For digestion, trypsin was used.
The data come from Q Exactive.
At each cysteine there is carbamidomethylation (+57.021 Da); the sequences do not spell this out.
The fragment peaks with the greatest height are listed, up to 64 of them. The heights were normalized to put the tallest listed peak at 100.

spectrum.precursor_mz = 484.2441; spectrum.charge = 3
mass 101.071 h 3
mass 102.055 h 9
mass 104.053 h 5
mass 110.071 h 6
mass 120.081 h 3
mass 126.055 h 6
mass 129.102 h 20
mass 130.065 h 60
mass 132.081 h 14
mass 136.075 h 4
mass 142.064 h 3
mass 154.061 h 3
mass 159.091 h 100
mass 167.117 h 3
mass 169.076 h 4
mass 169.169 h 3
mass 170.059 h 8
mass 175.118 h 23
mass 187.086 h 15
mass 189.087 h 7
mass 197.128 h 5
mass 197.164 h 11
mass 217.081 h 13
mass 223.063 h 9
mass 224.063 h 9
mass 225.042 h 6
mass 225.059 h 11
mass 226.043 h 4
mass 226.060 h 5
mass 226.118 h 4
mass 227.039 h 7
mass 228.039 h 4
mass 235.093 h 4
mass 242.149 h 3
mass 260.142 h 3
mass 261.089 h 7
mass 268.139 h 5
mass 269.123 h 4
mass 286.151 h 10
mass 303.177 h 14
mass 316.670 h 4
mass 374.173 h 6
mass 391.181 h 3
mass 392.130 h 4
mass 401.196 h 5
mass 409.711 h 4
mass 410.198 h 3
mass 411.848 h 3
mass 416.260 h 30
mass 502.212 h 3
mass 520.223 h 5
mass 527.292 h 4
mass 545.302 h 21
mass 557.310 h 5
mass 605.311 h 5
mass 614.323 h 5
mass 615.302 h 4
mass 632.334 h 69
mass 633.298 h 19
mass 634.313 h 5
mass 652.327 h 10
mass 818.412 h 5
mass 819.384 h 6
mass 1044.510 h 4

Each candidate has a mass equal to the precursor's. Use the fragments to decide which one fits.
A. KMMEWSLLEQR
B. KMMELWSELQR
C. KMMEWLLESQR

Chosen: B (KMMELWSELQR).

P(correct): 99%
Peak labels:
* 159.091 = immonium W
* 632.334 = y5
* 416.260 = y3
* 175.118 = y1
* 545.302 = y4
* 303.177 = y2
* 217.081 = int. SE
* 286.151 = y2-NH3
* 102.055 = immonium E
* 261.089 = int. ME
* 189.087 = int. SE-CO
* 819.384 = b6
* 374.173 = int. MEL
* 104.053 = immonium M
* 520.223 = b4
* 614.323 = y5-H2O
* 818.412 = y6
* 392.130 = int. MME
* 615.302 = b5-H2O
* 316.670 = y5(2+)
* 527.292 = y4-H2O
* 409.711 = y6(2+)
* 242.149 = int. LQ
* 101.071 = immonium Q
* 410.198 = b6(2+)
* 391.181 = b3
* 260.142 = b2
* 502.212 = b4-H2O